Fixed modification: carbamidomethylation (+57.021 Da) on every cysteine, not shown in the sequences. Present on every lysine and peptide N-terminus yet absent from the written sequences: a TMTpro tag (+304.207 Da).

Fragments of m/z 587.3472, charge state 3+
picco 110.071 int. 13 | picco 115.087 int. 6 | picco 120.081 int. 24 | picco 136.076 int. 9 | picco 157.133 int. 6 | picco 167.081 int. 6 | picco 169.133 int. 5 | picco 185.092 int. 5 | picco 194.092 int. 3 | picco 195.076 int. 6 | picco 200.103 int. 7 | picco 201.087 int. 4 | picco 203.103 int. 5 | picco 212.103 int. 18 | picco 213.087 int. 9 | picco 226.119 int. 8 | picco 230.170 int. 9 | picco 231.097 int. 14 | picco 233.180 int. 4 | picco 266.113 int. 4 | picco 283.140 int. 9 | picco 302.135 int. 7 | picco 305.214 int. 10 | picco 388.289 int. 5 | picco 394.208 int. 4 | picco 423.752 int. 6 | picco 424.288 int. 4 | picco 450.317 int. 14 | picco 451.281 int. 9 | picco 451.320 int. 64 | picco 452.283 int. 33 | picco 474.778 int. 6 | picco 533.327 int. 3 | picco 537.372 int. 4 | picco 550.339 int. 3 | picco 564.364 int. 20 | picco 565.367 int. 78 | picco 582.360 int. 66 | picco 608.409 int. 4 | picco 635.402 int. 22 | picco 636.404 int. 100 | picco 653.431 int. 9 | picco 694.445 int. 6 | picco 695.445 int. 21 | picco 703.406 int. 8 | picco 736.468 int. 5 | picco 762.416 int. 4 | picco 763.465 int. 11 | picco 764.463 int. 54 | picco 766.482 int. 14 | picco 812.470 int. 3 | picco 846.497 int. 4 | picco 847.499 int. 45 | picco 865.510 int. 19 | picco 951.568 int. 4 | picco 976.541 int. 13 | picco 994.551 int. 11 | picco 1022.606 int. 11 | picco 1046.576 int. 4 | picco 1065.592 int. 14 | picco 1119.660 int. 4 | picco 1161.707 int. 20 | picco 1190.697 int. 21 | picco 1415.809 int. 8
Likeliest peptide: FLAQTEALMK
Probability: 0.99
Alternatives: nothing close
Modified residues: only the fixed ones
From protein: Glucose-6-phosphate isomerase (Gpi, Q6P6V0)
Protein positions: 429-438
Precursor neutral mass: 1759.020 Da
Specificity: one end was not made by the enzyme
Stretches of unproven order: none
Identified fragments:
picco 110.071 int. 13 [unknown] | picco 115.087 int. 6 [unknown] | picco 120.081 int. 24 [Imm-F] | picco 136.076 int. 9 [unknown] | picco 157.133 int. 6 [unknown] | picco 167.081 int. 6 [unknown] | picco 169.133 int. 5 [unknown] | picco 185.092 int. 5 [unknown] | picco 194.092 int. 3 [unknown] | picco 195.076 int. 6 [unknown] | picco 200.103 int. 7 [int AQ] | picco 201.087 int. 4 [int EA] | picco 203.103 int. 5 [int TE-CO] | picco 212.103 int. 18 [unknown] | picco 213.087 int. 9 [int TE-H2O] | picco 226.119 int. 8 [unknown] | picco 230.170 int. 9 [unknown] | picco 231.097 int. 14 [int TE] | picco 233.180 int. 4 [unknown] | picco 266.113 int. 4 [unknown] | picco 283.140 int. 9 [unknown] | picco 302.135 int. 7 [int TEA] | picco 305.214 int. 10 [cleaved tag] | picco 388.289 int. 5 [unknown] | picco 394.208 int. 4 [unknown] | picco 423.752 int. 6 [unknown] | picco 424.288 int. 4 [a1] | picco 450.317 int. 14 [unknown] | picco 451.281 int. 9 [unknown] | picco 451.320 int. 64 [y1] | picco 452.283 int. 33 [b1] | picco 474.778 int. 6 [unknown] | picco 533.327 int. 3 [unknown] | picco 537.372 int. 4 [a2] | picco 550.339 int. 3 [unknown] | picco 564.364 int. 20 [unknown] | picco 565.367 int. 78 [b2] | picco 582.360 int. 66 [y2] | picco 608.409 int. 4 [a3] | picco 635.402 int. 22 [unknown] | picco 636.404 int. 100 [b3] | picco 653.431 int. 9 [unknown] | picco 694.445 int. 6 [unknown] | picco 695.445 int. 21 [y3] | picco 703.406 int. 8 [unknown] | picco 736.468 int. 5 [a4] | picco 762.416 int. 4 [unknown] | picco 763.465 int. 11 [unknown] | picco 764.463 int. 54 [b4] | picco 766.482 int. 14 [y4] | picco 812.470 int. 3 [unknown] | picco 846.497 int. 4 [unknown] | picco 847.499 int. 45 [b5-H2O] | picco 865.510 int. 19 [b5] | picco 951.568 int. 4 [unknown] | picco 976.541 int. 13 [b6-H2O] | picco 994.551 int. 11 [b6] | picco 1022.606 int. 11 [unknown] | picco 1046.576 int. 4 [unknown] | picco 1065.592 int. 14 [b7] | picco 1119.660 int. 4 [unknown] | picco 1161.707 int. 20 [unknown] | picco 1190.697 int. 21 [unknown] | picco 1415.809 int. 8 [unknown]

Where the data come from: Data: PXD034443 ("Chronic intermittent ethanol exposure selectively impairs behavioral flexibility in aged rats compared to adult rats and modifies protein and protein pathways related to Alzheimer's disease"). The material is from Rattus norvegicus. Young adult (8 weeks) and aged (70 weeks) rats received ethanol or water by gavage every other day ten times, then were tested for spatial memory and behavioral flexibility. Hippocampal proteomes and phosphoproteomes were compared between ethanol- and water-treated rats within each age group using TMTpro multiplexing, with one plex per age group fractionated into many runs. Recorded for this sample: material: hippocampus; time: young adult (8 weeks old at start); tmt mix: ethanol gavage and water gavage rats; fraction: 14. The digestion used trypsin. These spectra were measured on Q Exactive HF.